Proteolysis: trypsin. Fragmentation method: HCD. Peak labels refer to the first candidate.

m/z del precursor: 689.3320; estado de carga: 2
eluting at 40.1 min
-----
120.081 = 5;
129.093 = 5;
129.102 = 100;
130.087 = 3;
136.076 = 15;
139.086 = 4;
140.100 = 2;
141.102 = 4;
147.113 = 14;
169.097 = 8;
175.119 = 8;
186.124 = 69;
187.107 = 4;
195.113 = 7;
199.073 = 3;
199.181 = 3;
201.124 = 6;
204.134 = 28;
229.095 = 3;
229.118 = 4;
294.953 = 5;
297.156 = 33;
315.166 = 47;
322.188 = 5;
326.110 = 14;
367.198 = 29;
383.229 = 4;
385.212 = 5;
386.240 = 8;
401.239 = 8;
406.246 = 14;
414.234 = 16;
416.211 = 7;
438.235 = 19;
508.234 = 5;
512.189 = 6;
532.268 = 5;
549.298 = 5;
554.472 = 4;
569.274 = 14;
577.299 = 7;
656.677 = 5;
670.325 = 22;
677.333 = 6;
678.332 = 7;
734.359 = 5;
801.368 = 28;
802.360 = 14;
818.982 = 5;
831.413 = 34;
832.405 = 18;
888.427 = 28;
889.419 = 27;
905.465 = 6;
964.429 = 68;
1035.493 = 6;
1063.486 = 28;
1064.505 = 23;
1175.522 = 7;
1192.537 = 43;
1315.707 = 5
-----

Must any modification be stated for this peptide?
Nope.

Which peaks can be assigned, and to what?
y1: 147.113
y2: 204.134
y3: 367.198
y4: 438.235
y5: 569.274
y6: 670.325
y7: 801.368
y8: 964.429
y9: 1063.486
y10: 1192.537
b2: 186.124
b3: 315.166
b4: 414.234
b5: 577.299
y1-H2O: 129.102
y1-NH3: 130.087
y2-NH3: 187.107
y10-NH3: 1175.522
b2-NH3: 169.097
b3-H2O: 297.156
a4: 386.240
internal-EV-CO: 201.124
internal-EV: 229.118
immonium Y: 136.076

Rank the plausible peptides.
GKEVYMTMAYGK, probability 0.99

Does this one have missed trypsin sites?
Yes, 1: after K2.